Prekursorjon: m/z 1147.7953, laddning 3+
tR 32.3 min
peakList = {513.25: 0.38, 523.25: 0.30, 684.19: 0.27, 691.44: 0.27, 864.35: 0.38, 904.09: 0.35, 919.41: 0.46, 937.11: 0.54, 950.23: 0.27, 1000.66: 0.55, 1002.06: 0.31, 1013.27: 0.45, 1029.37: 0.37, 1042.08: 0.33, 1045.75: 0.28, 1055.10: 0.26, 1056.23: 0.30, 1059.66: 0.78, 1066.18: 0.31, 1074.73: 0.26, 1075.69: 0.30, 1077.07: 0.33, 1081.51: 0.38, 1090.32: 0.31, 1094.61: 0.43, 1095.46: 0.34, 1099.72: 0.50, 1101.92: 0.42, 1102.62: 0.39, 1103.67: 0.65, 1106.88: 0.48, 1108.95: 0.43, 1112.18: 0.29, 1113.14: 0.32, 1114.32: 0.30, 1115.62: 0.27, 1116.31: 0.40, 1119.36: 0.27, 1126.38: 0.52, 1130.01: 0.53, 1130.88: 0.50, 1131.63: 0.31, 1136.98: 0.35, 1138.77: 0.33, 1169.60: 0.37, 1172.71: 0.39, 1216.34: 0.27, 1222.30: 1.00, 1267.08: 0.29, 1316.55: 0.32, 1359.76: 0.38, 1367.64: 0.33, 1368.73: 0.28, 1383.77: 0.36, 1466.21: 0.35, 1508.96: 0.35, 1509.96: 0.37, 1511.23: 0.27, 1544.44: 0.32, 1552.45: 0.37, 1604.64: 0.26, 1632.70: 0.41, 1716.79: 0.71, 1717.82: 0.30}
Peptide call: VSC[Trioxidation]HTTC[Carbamidomethyl]YRPTC[Carbamidomethyl]VISTC[Carbamidomethyl]PRPLC[Carbamidomethyl]C[Carbamidomethyl]ASSC[Carbamidomethyl]C[Carbamidomethyl], probability 0.35; alternatively other, probability 0.65
Neutral mass: 3440.364 Da
Marked peaks: y(4) 513.25 | y(7) +C[Carbamidomethyl]C[Carbamidomethyl]A 904.09 | y(11) 1367.64 | y(11)^2 684.19 | b(14)^2 864.35 | b(25)^2 1508.96 | y(23)-H2O^3 950.23 | b(26)^2 or y(25)^2 1552.45 | y(11)+i 1368.73

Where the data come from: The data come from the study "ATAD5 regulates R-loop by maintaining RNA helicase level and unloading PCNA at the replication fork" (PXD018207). Source species: Homo sapiens. HEK293T nuclear extracts, Strep-Tactin pull-down of Strep-tagII-ATAD5, desthiobiotin elution, SDS-PAGE, in-gel trypsin digestion; EASY-nLC 1200 with PepMap C18 column, Orbitrap Fusion Lumos MS/MS. Experimental condition: strain: HEK293T; material: nuclear extract; extract: Strep-Tactin pull-down. Peptides were generated by digestion with trypsin. Instrument: Orbitrap Fusion Lumos; fragmentation: CID. MS2 resolution: low (0.5 m/z tolerance).